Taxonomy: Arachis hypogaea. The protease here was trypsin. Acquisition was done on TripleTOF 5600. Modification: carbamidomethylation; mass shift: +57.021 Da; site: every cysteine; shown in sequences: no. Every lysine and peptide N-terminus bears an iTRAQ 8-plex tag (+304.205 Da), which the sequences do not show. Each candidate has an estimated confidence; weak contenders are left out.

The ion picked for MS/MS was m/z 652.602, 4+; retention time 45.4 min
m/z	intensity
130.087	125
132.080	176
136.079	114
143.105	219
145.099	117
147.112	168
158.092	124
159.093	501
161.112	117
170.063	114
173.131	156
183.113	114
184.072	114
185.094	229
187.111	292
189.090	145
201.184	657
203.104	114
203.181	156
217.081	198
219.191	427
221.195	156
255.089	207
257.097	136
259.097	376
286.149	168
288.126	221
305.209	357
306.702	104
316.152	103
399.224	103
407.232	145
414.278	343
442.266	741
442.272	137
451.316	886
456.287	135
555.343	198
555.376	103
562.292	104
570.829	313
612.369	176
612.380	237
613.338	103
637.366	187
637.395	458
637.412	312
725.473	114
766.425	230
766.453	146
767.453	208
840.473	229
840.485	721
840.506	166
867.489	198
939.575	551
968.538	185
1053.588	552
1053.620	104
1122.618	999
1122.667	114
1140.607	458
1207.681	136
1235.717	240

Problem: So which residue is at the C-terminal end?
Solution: Lysine (K).

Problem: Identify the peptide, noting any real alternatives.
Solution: HIGIDVNSIVSEATTEWK (confident)

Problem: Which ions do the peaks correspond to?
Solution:
1122.618 b8-H2O
451.316 y1
840.485 b5
1053.588 b7
939.575 b6
159.093 imm. W
637.395 y2
414.278 a1
570.829 b8 2+
1235.717 b9-H2O
612.380 b3
185.094 TT-H2O internal
867.489 y4
217.081 SE internal
968.538 y5
766.453 y3
442.272 b1
725.473 b4
203.104 TT internal
316.152 VSE internal
399.224 IGID internal